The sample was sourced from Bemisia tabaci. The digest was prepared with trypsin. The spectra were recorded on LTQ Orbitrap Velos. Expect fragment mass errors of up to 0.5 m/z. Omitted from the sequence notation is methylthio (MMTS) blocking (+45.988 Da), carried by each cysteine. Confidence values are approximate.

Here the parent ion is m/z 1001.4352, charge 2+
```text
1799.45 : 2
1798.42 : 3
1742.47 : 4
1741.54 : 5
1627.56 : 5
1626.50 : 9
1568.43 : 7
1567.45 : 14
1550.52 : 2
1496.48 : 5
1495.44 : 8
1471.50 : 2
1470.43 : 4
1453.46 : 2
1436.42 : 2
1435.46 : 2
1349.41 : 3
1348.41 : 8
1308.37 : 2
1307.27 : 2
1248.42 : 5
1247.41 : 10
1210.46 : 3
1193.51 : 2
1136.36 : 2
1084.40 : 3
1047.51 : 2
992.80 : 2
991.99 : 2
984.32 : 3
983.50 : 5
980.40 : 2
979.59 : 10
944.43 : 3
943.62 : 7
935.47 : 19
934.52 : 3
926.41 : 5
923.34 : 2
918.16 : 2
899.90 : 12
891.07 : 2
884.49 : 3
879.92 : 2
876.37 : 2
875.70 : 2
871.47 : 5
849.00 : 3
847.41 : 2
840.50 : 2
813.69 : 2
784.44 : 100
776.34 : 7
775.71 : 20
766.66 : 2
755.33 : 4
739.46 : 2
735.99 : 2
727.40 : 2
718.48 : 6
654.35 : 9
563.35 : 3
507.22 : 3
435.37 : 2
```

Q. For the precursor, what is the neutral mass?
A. With 1.00728 as the proton mass, (m/z − 1.00728) × 2 = 2000.856 Da.

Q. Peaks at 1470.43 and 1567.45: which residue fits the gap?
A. It works out to 97.02, which fits proline (P) (residue mass 97.05).

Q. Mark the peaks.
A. y7 (918.16) | y12 (1470.43) | y13 (1567.45) | y13 2+ (784.44) | b10 (1084.40) | b11 (1247.41) | b12 (1348.41) | b13 (1495.44) | b14 (1626.50) | b14 2+ (813.69) | b15 (1741.54) | b16 2+ (935.47) | y13-H2O 2+ or y13-NH3 2+ (775.71) | b11 M+1 (1248.42) | b12 M+1 (1349.41) | y12 M+1 (1471.50) | b13 M+1 (1496.48) | y13 M+1 (1568.43) | b14 M+1 (1627.56) | b15 M+1 (1742.47)

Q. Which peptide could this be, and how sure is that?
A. AYAEPPPRDSYTFMDQN - secure, 99%

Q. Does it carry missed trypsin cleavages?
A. missed=1; after R8.

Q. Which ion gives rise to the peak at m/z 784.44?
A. Assignment for m/z 784.44: y13 2+, i.e. the last 13 residues (PPPRDSYTFMDQN), charge 2+.

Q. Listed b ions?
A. b10, b11, b12, b13, b14, b15 and b16.

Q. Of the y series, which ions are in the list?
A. y7, y12 and y13.